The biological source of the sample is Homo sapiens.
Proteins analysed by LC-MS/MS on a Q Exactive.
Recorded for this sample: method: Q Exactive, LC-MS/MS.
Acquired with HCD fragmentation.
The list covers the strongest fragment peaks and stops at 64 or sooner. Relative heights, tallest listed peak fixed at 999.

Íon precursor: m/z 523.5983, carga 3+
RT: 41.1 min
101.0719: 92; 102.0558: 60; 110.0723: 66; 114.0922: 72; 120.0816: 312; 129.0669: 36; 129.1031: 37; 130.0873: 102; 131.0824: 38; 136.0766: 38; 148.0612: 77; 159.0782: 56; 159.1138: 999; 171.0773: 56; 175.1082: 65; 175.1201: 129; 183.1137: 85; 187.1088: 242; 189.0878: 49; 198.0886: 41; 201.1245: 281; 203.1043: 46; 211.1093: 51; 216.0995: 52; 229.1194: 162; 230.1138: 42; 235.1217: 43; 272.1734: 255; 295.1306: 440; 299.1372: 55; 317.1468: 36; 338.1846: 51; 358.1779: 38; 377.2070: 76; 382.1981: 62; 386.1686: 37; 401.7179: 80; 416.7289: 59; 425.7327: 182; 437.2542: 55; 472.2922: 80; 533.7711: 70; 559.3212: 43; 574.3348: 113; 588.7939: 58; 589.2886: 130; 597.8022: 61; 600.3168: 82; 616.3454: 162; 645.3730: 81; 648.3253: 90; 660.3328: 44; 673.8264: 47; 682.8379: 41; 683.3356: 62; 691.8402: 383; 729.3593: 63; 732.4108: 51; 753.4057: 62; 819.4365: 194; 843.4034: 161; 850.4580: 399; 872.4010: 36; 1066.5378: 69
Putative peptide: SVSTQSEPHGSPISR (99%)
Monoisotopic mass: 1567.7590 Da; Share of listed intensity explained: 59%; Backbone bonds with an ion: 10 of 14; Protein's organism: Homo sapiens
Fragment assignments:
ion	m/z
y1	175.12
y4	472.29
y5	559.32
y6	616.35
y7	753.41
y7(2+)	377.21
y8	850.46
y8(2+)	425.73
y10	1066.54
y10(2+)	533.77
y11(2+)	597.80
y12(2+)	648.33
y13(2+)	691.84
b2	187.11
y8-18(2+)	416.73
y11-18(2+)	588.79
y11-17(2+)	589.29
y13-18(2+)	682.84
a2	159.11
internal ST-18	171.08
internal IS-18	183.11
internal ST	189.09
internal QS-18	198.09
internal IS	201.12
internal QS	216.10
internal TQ	230.11
internal PH	235.12
internal STQ-18	299.14
internal STQ	317.15
imm. Q	101.07
imm. E	102.06
imm. H	110.07
y13-18(2+) isotope	683.34